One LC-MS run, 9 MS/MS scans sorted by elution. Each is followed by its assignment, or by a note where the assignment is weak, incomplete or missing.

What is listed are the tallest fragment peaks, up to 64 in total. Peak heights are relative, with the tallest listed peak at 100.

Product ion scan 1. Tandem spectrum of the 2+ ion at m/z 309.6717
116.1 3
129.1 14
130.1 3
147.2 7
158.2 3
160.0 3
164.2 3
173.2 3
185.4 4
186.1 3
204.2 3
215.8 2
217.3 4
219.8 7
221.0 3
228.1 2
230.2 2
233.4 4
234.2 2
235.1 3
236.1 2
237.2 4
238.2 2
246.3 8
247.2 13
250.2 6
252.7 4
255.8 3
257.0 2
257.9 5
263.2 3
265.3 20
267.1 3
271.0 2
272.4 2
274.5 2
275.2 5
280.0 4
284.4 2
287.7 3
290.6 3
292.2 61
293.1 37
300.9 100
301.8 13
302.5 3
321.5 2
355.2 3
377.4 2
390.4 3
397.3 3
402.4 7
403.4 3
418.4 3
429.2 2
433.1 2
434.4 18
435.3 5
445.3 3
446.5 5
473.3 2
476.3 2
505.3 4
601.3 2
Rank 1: no reliable match
Observed mass: 617.329 Da

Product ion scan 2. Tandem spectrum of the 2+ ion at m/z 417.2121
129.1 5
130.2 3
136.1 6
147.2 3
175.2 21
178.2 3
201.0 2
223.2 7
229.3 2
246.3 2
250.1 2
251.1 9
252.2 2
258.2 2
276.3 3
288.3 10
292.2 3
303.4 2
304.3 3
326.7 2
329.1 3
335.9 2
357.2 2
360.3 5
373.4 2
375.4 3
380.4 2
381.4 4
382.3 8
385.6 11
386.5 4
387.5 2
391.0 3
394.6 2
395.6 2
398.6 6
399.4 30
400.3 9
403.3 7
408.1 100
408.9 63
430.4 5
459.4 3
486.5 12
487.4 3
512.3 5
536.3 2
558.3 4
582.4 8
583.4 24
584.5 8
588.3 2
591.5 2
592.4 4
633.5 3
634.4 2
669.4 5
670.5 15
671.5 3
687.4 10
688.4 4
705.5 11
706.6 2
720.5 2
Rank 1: YSAHVEK
Probability correct: 90%
Intensity explained: 43%
Observed mass: 832.410 Da
What each peak is:
y1-H2O 129.1
y1 147.2
a2 223.2
b2 251.1
y2-H2O 258.2
y2 276.3
b3-H2O 304.3
y3-H2O 357.2
y3 375.4
parent-H2O²⁺ 408.1
y4 512.3
b5 558.3
y5 583.4
y5 iso1 584.5
b6-H2O 669.4
y6 670.5
y6 iso1 671.5
b6 687.4
b6 iso1 688.4

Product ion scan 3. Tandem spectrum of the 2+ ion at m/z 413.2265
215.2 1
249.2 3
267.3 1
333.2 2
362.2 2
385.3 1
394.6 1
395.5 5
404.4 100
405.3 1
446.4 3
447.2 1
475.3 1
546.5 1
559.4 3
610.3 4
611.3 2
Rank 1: EHIIADK
Probability correct: 35%
Runners-up: EHLLADK (prob. 35%); another sequence or form (prob. 30%)
The sequence fits with Ile and with Leu.
Observed mass: 824.438 Da
What each peak is, taking the likeliest candidate:
b2-H2O 249.2
b3-H2O 362.2
parent-H2O²⁺ 404.4
y4 446.4
y4 iso1 447.2
y5 559.4

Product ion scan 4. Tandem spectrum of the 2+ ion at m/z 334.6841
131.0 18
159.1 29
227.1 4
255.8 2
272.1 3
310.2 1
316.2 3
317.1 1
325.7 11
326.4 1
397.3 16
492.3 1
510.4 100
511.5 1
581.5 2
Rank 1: not identified
Observed mass: 667.354 Da

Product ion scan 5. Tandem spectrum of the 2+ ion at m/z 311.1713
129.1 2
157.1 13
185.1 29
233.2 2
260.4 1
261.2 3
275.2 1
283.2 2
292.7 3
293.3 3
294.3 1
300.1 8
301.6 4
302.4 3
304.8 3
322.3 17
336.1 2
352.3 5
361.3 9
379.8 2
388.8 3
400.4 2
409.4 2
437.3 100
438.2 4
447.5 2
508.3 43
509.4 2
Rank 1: unknown
Observed mass: 620.328 Da

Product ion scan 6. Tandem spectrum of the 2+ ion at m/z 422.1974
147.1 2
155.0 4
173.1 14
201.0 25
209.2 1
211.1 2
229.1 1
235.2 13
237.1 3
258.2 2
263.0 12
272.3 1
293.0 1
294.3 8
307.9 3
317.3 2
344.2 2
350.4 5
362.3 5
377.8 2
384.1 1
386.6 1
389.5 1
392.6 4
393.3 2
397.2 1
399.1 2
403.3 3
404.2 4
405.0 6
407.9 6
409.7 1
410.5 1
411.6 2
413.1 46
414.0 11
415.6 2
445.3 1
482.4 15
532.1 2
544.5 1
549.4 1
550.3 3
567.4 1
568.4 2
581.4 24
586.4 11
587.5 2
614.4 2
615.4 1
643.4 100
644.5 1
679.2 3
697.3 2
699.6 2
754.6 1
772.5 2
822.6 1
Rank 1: AEGYEFK
Probability correct: 75%
Runners-up: another sequence or form (prob. 25%)
Observed mass: 842.380 Da
What each peak is:
y1 147.1
a2 173.1
b2 201.0
b3 258.2
y2 294.3
y6-H2O²⁺ 377.8
b4-H2O 403.3
b4-NH3 404.2
parent-H2O²⁺ 413.1
b5 550.3
y4 586.4
y4 iso1 587.5
y5 643.4
y5 iso1 644.5
y6 772.5

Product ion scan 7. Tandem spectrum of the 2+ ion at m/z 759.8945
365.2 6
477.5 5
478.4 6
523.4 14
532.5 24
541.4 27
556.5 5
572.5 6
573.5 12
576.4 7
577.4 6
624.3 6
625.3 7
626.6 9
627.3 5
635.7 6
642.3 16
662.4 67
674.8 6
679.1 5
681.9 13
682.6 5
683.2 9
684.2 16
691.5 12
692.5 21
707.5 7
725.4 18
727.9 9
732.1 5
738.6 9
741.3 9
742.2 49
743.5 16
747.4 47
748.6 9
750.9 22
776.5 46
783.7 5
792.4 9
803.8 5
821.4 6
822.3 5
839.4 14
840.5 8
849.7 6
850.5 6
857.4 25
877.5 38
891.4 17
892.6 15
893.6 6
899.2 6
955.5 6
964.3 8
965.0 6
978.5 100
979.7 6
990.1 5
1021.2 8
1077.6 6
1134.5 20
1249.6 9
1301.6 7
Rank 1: unassigned
Observed mass: 1517.774 Da

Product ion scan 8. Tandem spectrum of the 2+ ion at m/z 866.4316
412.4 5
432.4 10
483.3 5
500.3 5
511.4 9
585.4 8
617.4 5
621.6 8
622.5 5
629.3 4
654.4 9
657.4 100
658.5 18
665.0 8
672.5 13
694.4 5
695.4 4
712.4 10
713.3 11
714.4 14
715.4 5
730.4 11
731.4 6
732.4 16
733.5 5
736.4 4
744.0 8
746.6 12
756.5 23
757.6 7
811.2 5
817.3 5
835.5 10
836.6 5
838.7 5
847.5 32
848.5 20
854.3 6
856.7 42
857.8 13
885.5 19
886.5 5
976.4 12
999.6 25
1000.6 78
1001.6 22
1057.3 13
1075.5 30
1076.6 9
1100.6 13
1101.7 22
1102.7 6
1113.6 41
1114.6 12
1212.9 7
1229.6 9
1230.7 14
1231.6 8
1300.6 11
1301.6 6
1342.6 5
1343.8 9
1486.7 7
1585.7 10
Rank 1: no peptide assigned
Observed mass: 1730.849 Da

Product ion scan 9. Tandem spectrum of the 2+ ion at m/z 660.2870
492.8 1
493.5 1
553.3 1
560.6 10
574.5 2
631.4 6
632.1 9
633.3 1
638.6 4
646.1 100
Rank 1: no peptide assigned
Observed mass: 1318.559 Da

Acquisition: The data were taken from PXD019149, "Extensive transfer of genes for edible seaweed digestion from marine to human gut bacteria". Taxonomy: Bacteroides thetaiotaomicron. The sample: strain: 3731. Protease for the digest: trypsin. Data were collected with CID fragmentation on LTQ Orbitrap Classic. Expect fragment mass errors of up to 0.5 m/z.